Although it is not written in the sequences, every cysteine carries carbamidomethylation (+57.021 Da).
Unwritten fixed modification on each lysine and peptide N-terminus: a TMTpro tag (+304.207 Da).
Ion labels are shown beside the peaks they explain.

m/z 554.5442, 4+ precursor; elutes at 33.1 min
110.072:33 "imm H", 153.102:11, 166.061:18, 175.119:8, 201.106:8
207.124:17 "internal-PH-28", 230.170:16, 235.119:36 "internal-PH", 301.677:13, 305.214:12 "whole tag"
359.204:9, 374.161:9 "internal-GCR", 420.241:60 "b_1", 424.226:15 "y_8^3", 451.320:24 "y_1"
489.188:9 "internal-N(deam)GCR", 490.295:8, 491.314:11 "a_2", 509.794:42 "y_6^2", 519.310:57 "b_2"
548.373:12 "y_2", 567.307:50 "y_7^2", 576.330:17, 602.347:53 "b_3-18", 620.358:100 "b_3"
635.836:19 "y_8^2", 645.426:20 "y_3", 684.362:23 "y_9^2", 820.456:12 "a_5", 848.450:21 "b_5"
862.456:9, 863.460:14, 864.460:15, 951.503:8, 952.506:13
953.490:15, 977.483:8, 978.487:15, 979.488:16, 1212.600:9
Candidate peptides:
- DVTPMPHN(deam)GCRPPK	near certain
Calculated monoisotopic mass: 2214.1535 Da; Error: -2.6 ppm; Matched intensity: 74%; From protein: Small ribosomal subunit protein uS11c (rps11, P56802); Position in protein: 121-134; Species: Arabidopsis thaliana; Observed mass: 2214.148 Da

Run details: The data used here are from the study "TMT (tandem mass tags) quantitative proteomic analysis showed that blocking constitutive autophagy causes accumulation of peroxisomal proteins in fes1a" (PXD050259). The sample is from Arabidopsis thaliana. Protease for the digest: trypsin. Fragmentation was carried out by HCD, with Q Exactive HF as the instrument.